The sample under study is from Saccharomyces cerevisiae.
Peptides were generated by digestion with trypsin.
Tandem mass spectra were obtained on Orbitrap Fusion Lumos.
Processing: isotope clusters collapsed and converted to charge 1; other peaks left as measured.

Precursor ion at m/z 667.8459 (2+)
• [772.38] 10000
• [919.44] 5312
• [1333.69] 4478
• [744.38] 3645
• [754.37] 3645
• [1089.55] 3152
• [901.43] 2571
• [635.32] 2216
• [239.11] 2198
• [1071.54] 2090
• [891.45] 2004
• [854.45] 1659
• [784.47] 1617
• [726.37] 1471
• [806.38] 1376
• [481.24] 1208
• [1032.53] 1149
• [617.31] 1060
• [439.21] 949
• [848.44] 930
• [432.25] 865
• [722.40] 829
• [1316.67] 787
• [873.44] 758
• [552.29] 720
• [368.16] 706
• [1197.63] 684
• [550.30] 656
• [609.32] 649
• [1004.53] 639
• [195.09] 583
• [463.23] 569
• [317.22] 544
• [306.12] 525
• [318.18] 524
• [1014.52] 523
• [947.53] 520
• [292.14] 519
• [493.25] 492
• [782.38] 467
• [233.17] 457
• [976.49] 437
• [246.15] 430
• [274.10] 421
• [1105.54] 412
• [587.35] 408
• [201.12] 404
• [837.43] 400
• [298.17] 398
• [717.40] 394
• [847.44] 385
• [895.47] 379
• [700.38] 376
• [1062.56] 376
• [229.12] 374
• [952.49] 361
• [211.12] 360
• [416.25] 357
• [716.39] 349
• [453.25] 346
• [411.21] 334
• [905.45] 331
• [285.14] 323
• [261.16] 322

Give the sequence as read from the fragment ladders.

Converting the precursor at m/z 667.8459 (2+) to neutral mass gives 1333.677 Da.

Take water plus a proton (19.018) as the start and read the y series from the C-terminus:
y2 246.15: +227.13 = maybe A + R, or L/I + N, or Q + V; order not shown
y4 416.25: +170.10 = maybe A + V, or G + L/I; order not shown
y6 700.38: +284.13 = maybe F + H; order not shown
y8 854.45: +154.07 = maybe G + P; order not shown
y(n) 1197.63: +343.18 = a gap that this step does not resolve
Intact peptide (MH+) less the final y ion: 137.05 = H

The b-ion series, read from the N-terminus, with a start of 1.007 (one proton):
b2 239.11: +238.10 = maybe H + T; order not shown
b3 368.16: +129.05 = E
b4 481.24: +113.08 = L/I
b6 635.32: +154.08 = maybe G + P; order not shown
b7 772.38: +137.06 = H
b8 919.44: +147.06 = F
b9 1032.53: +113.09 = L/I
b10 1089.55: +57.02 = G
The whole peptide (MH+ - H2O) lies 227.12 above the last b ion, matching maybe A + R, or L/I + N, or Q + V; order not shown

Across the two ladders, b 239.11 to the complement of y 1197.63: 101.05 = T

Combined: HTEL[gap 154.08]HFLG[gap 227.13]. These steps give only the mass of each gap. Any L could be I.

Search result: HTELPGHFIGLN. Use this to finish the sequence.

PG weighs 154.074, for the gap of 154.08.
LN weighs 227.127, for the gap of 227.13.
Whole peptide: calculated 1333.678 Da, measured 1333.677.

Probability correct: 99%
Fragment matches:
195.09 int GH
211.12 a2
229.12 y2-NH3
233.17 int FI-CO
239.11 b2
246.15 y2
261.16 int FI
285.14 int HF
292.14 int PGH
318.18 int FIG
368.16 b3
416.25 y4
439.21 int PGHF
453.25 a4
463.23 b4-H2O
481.24 b4
552.29 int PGHFI
609.32 int PGHFIG
617.31 b6-H2O
635.32 b6
700.38 y6
744.38 a7
754.37 b7-H2O
772.38 b7
837.43 y8-NH3
854.45 y8
891.45 a8
901.43 b8-H2O
919.44 b8
1004.53 a9
1014.52 b9-H2O
1032.53 b9
1071.54 b10-H2O
1089.55 b10
1197.63 y11